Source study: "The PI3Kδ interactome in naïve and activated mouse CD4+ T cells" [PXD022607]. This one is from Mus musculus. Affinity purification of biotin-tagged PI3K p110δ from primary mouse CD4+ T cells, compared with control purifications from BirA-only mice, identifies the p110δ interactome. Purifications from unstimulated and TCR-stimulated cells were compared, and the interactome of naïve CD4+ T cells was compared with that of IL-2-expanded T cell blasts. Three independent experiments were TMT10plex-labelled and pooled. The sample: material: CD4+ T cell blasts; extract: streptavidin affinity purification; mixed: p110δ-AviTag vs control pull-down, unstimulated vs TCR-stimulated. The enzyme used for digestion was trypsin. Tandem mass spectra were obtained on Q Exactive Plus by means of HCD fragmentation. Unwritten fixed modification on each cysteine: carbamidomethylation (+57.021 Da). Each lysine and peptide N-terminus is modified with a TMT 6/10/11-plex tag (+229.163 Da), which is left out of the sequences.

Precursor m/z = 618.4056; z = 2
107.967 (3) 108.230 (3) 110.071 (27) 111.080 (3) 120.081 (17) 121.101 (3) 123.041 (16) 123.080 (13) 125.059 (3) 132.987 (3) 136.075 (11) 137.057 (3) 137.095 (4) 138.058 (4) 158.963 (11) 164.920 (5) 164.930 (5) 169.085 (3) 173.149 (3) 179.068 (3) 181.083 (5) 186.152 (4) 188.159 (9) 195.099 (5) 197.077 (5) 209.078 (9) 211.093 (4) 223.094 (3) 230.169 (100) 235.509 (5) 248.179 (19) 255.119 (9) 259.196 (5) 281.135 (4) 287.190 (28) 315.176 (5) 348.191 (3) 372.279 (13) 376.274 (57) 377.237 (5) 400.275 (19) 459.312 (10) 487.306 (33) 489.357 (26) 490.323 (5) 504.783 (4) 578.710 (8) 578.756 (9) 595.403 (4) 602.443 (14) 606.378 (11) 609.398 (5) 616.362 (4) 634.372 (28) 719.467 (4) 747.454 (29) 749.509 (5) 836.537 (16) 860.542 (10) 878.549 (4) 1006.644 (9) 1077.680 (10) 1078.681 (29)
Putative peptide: GISFIIK
Estimated probability: 70%
Runners-up: GLSFLLK (prob. 25%)
I/L variants: identical fragment masses.
Fragment matches, taking the likeliest candidate:
immonium F 120.081
whole tag 230.169
a1 259.196
b1 287.190
internal ISF 348.191
a2 372.279
y1 376.274
b2 400.275
a3 459.312
b3 487.306
y2 489.357
y3 602.443
a4 606.378
precursor-H2O++ 609.398
b4-H2O 616.362
b4 634.372
b5 747.454
y4 749.509
y5 836.537
b6 860.542